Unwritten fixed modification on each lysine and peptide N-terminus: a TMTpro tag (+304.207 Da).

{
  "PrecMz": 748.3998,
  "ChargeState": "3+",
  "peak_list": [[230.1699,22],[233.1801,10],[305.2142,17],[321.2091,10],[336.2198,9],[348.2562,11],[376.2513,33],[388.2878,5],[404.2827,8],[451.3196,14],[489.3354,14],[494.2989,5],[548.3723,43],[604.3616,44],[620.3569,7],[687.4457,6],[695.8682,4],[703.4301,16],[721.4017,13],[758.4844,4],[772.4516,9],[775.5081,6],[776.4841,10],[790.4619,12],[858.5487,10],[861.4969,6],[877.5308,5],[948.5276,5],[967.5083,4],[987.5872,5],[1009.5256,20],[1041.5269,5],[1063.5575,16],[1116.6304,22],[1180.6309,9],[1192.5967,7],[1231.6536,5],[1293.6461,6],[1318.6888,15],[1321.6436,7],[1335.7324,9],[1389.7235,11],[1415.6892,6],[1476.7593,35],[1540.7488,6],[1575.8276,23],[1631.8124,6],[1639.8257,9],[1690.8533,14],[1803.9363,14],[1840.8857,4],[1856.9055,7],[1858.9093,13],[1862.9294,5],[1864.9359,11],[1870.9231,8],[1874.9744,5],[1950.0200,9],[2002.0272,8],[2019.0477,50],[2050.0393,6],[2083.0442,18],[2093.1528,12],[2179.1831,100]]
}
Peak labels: 305.21 (intact tag), 348.26 (a1), 376.25 (b1), 451.32 (y1), 489.34 (b2), 548.37 (y2), 604.36 (b3), 687.45 (y3-NH3), 703.43 (b4), 758.48 (y4-NH3), 772.45 (b5-H2O), 775.51 (y4), 790.46 (b5), 858.55 (y5-CH4SO), 861.50 (b6), 948.53 (b7), 987.59 (y6-CH4SO), 1063.56 (b8), 1116.63 (y7-CH4SO), 1180.63 (y7), 1192.60 (b9), 1231.65 (y8-CH4SO), 1293.65 (a10), 1318.69 (y9-CH4SO), 1321.64 (b10), 1389.72 (y10-CH4SO), 1476.76 (y11-CH4SO), 1540.75 (y11), 1575.83 (y12-CH4SO), 1631.81 (b13-CH4SO), 1639.83 (y12), 1690.85 (y13-CH4SO), 1803.94 (y14-CH4SO)
Proposed peptide: ALDVSASDEEM[Oxidation]ARPK, confident, 99%
Modifications: oxidation on M11
Protein: Acylamino-acid-releasing enzyme (Apeh, Q8R146)
Residues: 181-195
Organism: Mus musculus
Stretches of unproven order: A12-R13

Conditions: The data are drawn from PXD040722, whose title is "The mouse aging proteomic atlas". The sample was obtained from Mus musculus. Digestion was done with trypsin. Spectra were acquired on Orbitrap Fusion Lumos.